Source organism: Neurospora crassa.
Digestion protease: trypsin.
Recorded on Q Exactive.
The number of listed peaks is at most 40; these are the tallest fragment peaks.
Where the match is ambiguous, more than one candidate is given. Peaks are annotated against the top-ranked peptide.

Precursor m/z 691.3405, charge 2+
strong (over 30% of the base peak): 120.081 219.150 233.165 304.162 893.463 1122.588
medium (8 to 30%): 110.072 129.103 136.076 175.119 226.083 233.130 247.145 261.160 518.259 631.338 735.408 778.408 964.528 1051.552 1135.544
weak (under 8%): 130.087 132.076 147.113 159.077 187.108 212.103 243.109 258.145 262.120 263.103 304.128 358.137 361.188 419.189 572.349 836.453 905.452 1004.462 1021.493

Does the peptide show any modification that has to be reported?
No modifications to list.

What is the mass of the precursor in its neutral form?
The value is 1380.666 Da, the product of (m/z − 1.00728) and 2.

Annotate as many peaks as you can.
{"imm(F)": 120.081, "y1": 175.119, "a2": 219.150, "FI-CO internal": 233.165, "NQ internal": 243.109, "b2": 247.145, "FI internal": 261.160, "FN internal": 262.120, "DF internal": 263.103, "y2": 304.162, "NQD internal": 358.137, "b3": 361.188, "y3": 419.189, "y4": 518.259, "y5": 631.338, "y6": 778.408, "y8-NH3": 1004.462, "y8": 1021.493, "y9": 1135.544}

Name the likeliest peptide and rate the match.
* VFNQDFIVDER (0.99)